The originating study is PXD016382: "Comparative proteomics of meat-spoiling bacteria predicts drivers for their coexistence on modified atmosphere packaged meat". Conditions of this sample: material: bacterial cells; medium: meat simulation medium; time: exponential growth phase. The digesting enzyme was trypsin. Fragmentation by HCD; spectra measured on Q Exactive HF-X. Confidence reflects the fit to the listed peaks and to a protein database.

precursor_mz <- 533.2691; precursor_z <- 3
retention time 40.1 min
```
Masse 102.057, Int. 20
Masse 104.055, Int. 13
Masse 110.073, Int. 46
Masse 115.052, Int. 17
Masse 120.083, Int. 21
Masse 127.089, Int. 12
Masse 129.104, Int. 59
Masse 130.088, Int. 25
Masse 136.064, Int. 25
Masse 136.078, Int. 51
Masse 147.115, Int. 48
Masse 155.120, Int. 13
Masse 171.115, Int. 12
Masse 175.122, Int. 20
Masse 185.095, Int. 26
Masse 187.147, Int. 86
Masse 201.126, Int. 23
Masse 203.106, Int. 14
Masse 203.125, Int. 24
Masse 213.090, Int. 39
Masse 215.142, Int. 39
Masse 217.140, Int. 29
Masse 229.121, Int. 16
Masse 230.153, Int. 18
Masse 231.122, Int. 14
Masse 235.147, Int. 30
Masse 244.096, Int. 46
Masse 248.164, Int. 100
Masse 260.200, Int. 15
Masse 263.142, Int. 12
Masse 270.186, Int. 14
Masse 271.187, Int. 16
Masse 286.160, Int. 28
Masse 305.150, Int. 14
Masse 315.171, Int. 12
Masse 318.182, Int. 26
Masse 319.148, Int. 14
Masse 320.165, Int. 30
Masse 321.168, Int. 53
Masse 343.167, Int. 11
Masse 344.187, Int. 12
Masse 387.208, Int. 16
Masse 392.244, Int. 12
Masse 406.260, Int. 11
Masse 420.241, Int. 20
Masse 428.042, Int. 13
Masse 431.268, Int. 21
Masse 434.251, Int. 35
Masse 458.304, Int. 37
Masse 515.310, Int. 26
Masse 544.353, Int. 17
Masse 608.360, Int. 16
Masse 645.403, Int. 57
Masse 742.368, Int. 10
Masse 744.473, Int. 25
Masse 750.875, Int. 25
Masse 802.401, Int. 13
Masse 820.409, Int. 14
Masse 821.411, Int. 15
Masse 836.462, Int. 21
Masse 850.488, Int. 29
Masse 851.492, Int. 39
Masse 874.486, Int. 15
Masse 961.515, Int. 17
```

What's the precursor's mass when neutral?
By the relation M = (m/z − 1.00728) × 3, M is 1596.785 Da.

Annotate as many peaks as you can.
102.06 [imm. E], 104.06 [imm. M], 110.07 [imm. H], 129.10 [y1-H2O], 130.09 [y1-NH3], 147.12 [y1], 185.10 [a2], 213.09 [b2], 260.20 [y2], 319.15 [b6++], 458.30 [y4], 742.37 [y14-NH3++], 750.88 [y14++], 874.49 [y8], 961.52 [y9]

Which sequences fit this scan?
PDMVGHSGMVEPTIK
Confidence: 0.99

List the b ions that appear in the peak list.
b2 and b6.